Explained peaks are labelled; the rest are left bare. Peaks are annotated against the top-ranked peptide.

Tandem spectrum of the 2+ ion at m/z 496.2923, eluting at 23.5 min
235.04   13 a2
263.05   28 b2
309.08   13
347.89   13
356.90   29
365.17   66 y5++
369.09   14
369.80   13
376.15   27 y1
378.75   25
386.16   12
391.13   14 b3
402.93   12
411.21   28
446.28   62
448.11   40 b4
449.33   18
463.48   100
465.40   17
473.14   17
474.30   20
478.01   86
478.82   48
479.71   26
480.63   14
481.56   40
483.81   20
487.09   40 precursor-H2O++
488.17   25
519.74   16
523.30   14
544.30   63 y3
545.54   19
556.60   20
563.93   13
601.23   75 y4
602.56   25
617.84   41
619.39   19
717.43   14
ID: VYQGPAK(+229.16)
Certainty: confident, 99%
PTMs: a TMT 6/10/11-plex tag on K7; Monoisotopic mass: 990.5701 Da; Precursor mass error: -0.1 ppm; Matched intensity: 30%; Backbone bonds with an ion: 4 of 6; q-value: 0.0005; Protein's organism: Homo sapiens; Observed mass: 990.570 Da; Order not fixed by the main ion series: V1-Y2, P5-A6

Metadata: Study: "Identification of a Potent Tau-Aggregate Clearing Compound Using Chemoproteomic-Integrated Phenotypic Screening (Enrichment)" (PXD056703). Sample origin: Homo sapiens. Sample details: strain: SH-SY5Y; material: cell lysate; extract: streptavidin enrichment of probe-labelled proteins. Digested with trypsin. Instrument and fragmentation method: Orbitrap Fusion Lumos, CID. Fragment masses are of low resolution, good to about 0.5 m/z.